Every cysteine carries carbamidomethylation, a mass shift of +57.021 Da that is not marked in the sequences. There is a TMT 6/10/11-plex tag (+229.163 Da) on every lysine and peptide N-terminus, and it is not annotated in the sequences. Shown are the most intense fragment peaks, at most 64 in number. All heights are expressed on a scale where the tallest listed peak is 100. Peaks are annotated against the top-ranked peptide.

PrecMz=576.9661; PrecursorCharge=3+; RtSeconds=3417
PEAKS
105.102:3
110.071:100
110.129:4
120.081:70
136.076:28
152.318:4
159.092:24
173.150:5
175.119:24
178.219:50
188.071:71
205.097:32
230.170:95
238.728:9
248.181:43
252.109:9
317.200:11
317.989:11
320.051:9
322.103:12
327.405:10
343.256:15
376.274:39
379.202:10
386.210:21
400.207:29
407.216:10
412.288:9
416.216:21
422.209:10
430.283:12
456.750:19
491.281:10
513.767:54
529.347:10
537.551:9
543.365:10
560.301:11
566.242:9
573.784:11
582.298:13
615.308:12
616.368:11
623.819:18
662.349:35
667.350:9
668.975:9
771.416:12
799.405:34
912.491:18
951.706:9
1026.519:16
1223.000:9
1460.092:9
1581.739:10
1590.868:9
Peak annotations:
- 205.097: y1+
- 491.281: b2+
- 662.349: b5+
- 799.405: b6+
- 400.207: b6++
- 912.491: b7+
- 456.750: b7++
- 513.767: b8++
- 582.298: b9++
- 573.784: b9-NH3++
- 623.819: b10-H2O++
- 771.416: a6+
- 252.109: internal NH
- 110.071: H immonium
- 120.081: F immonium
- 159.092: W immonium
- 230.170: cleaved tag
Candidate peptides:
- FNGGGHINHTIFW, 0.99
Chemical formula: C79[13C]4H114N21[15N]O19
Precursor mass error: +1.7 ppm
Intensity explained: 50%
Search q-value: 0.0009
Protein match: Superoxide dismutase [Mn], mitochondrial (Sod2, P09671)
Residues: 90-102
Specificity: one end was not made by the enzyme
Residues whose order the peaks leave open: F1-N2, T10-F12

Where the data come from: This sample is of Mus musculus origin. Sample details: run type: fraction series; material: soleus muscle. The digesting enzyme was trypsin. Data were collected with HCD fragmentation on LTQ Orbitrap Elite.